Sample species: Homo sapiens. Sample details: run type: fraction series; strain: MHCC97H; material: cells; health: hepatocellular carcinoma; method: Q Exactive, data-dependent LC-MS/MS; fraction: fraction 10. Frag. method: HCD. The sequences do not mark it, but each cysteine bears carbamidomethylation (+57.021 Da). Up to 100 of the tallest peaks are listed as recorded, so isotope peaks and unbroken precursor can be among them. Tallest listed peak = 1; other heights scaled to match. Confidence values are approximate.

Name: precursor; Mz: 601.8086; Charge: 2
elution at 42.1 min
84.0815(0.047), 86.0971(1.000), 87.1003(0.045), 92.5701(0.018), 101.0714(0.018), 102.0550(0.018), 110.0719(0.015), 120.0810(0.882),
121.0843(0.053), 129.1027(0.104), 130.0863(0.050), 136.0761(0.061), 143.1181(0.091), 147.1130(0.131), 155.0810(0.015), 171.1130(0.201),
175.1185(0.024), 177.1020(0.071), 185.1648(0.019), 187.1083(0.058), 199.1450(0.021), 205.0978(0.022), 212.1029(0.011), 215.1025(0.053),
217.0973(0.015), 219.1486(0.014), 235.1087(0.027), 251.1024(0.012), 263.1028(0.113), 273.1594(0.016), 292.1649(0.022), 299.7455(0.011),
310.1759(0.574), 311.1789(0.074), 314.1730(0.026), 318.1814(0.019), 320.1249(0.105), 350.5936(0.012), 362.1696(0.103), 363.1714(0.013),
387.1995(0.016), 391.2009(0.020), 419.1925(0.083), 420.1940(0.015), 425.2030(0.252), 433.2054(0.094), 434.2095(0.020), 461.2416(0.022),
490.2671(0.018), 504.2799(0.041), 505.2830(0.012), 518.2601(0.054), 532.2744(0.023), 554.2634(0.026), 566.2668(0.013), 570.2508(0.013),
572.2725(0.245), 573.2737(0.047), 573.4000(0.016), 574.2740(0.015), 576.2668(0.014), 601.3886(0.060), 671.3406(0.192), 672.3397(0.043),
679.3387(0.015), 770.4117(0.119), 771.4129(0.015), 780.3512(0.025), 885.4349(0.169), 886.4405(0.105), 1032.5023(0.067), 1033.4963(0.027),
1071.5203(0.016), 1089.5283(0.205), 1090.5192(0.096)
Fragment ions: 147.1130 [y1] | 310.1759 [y2] | 425.2030 [y3] | 572.2725 [y4] | 671.3406 [y5] | 770.4117 [y6] | 885.4349 [y7] | 1032.5023 [y8] | 1089.5283 [y9] | 171.1130 [b2] | 318.1814 [b3] | 433.2054 [b4] | 532.2744 [b5] | 129.1027 [y1-H2O] | 130.0863 [y1-NH3] | 292.1649 [y2-H2O] | 554.2634 [y4-H2O] | 1071.5203 [y9-H2O] | 143.1181 [a2] | 504.2799 [a5] | 177.1020 [internal GF-CO] | 187.1083 [internal DV-CO] | 199.1450 [internal VV] | 205.0978 [internal GF] | 215.1025 [internal DV] | 235.1087 [internal FD-CO] | 263.1028 [internal FD] | 314.1730 [internal DVV] | 320.1249 [internal GFD] | 362.1696 [internal FDV] | 419.1925 [internal GFDV] | 461.2416 [internal FDVV] | 84.0815 [imm. K-NH3] | 86.0971 [imm. L/I] | 120.0810 [imm. F] | 136.0761 [imm. Y] | 87.1003 [imm. L/I isotope] | 121.0843 [imm. F isotope] | 311.1789 [y2 isotope] | 363.1714 [internal FDV isotope] | 420.1940 [internal GFDV isotope] | 434.2095 [b4 isotope] | 505.2830 [a5 isotope] | 573.2737 [y4 isotope] | 574.2740 [y4 2nd isotope] | 672.3397 [y5 isotope] | 771.4129 [y6 isotope] | 886.4405 [y7 isotope]
Best hit: LGFDVVFN[Deamidated]YK (99%)
Modified residues: deamidation on N8
Chemical formula: C59H83N11O16
Monoisotopic mass: 1201.6019 Da
Error: +0.6 ppm
Matched intensity: 91%
Cleavages seen: 9 of 9
From protein: Prostaglandin reductase 1 (PTGR1, Q14914)
Taxon: Homo sapiens
Order not fixed by the main ion series: none